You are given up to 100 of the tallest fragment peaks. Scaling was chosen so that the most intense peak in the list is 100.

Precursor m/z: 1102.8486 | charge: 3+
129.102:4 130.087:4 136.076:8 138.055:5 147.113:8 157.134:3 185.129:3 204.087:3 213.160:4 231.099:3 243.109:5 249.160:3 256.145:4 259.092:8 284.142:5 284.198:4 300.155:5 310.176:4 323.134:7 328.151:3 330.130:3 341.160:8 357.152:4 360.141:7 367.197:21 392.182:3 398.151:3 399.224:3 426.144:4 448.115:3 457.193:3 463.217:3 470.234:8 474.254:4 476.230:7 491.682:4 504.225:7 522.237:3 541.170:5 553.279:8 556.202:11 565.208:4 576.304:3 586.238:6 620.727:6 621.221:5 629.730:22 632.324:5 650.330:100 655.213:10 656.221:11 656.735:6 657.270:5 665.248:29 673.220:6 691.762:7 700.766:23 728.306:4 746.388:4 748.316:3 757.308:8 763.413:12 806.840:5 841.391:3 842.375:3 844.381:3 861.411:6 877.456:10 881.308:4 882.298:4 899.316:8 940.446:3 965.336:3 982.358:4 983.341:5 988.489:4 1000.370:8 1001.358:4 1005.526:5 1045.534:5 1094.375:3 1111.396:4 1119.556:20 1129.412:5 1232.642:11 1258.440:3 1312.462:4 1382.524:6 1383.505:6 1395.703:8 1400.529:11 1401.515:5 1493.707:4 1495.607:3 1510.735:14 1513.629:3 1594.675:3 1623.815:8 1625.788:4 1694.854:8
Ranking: {"QPNCDDPETEEAALVAIDYINQNLPWGYK": "almost certain, 99%"}
Error: +1.6 ppm | Bonds covered: 20 of 28 | Protein: Alpha-2-HS-glycoprotein (AHSG, P02765)
Fragment annotation: 129.102 (y1-H2O), 130.087 (y1-NH3), 136.076 (Y immonium), 147.113 (y1), 157.134 (int AL-CO), 185.129 (int AL), 213.160 (int LV), 231.099 (int ET), 243.109 (int NQ), 256.145 (int PW-CO), 259.092 (int EE), 284.142 (int PW), 284.198 (int ALV), 300.155 (int AID), 310.176 (y2), 323.134 (b3-NH3), 328.151 (int PET), 330.130 (int EEA), 341.160 (int PWG), 357.152 (int NQN), 360.141 (int ETE), 367.197 (y3), 392.182 (int IDY), 399.224 (int VAID), 426.144 (b4-NH3), 448.115 (int NCDD), 457.193 (int PETE), 463.217 (int AIDY), 470.234 (int INQN), 504.225 (int PWGY), 541.170 (b5-NH3), 553.279 (y4), 586.238 (int PETEE), 650.330 (y5), 655.213 (b6-H2O), 657.270 (int PETEEA), 673.220 (b6), 746.388 (y6-NH3), 763.413 (y6), 877.456 (y7), 881.308 (b8-H2O), 882.298 (b8-NH3), 899.316 (b8), 982.358 (b9-H2O), 983.341 (b9-NH3), 988.489 (y8-NH3), 1000.370 (b9), 1005.526 (y8), 1111.396 (b10-H2O), 1119.556 (y9), 1129.412 (b10), 1232.642 (y10), 1258.440 (b11), 1312.462 (b12-NH3), 1382.524 (b13-H2O), 1383.505 (b13-NH3), 1395.703 (y11), 1400.529 (b13), 1493.707 (y12-NH3), 1495.607 (b14-H2O), 1510.735 (y12), 1594.675 (b15-H2O), 1623.815 (y13), 1694.854 (y14)

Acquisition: Sample species: Homo sapiens. Conditions of this sample: material: serum; clinical group: HLA-conferred type 1 diabetes risk. Protein digestion was performed with trypsin. MS/MS on Q Exactive HF, fragmentation by HCD.